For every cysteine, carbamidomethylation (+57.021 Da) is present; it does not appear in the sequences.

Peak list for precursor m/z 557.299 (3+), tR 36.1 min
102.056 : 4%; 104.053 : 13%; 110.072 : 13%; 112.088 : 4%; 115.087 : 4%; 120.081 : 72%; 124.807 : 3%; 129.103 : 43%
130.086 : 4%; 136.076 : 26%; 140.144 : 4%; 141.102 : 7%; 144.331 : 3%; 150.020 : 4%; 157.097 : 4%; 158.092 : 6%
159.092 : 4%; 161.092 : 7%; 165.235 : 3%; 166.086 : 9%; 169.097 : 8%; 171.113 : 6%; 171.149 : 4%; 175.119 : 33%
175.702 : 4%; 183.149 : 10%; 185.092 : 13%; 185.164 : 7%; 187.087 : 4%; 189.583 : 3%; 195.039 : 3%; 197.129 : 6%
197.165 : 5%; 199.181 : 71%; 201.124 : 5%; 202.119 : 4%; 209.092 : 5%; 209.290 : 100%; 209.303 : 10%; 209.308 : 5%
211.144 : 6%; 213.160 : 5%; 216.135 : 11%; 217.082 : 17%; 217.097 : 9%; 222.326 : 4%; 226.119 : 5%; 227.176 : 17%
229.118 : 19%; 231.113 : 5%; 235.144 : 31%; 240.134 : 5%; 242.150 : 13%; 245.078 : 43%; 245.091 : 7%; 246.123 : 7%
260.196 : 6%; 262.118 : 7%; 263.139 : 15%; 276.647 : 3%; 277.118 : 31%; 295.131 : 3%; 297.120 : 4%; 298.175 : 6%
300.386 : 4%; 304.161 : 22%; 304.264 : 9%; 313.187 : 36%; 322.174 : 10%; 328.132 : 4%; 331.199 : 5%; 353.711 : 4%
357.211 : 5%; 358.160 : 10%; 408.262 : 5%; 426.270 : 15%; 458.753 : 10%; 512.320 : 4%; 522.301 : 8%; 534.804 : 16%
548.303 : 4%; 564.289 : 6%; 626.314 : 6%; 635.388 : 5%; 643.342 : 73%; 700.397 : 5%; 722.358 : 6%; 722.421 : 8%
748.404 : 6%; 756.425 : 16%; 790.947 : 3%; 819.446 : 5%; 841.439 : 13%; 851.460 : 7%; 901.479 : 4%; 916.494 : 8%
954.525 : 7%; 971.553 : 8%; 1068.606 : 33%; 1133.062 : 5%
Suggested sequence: LIDEMPSKIPIEER
Chance of being right: 99%
PTMs: none
Bonds covered: 7 of 13
Assigned peaks: {"102.056": "Imm-E", "104.053": "Imm-M", "112.088": "Imm-R-NH3", "158.092": "y1-NH3", "175.119": "y1", "199.181": "a2", "227.176": "b2", "304.161": "y2", "313.187": "internal-PSK", "322.174": "y5^2+", "358.160": "internal-IDE", "426.270": "internal-PSKI", "534.804": "y9^2+", "626.314": "y5-NH3", "643.342": "y5", "722.358": "y12^2+", "756.425": "y6", "954.525": "y8-NH3", "971.553": "y8", "1068.606": "y9"}

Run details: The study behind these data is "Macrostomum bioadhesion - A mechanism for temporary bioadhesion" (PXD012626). The sample derives from Macrostomum lignano. Sample details: strain: DV1. Digestion protease: trypsin. Note that the data were acquired on Q Exactive with HCD fragmentation.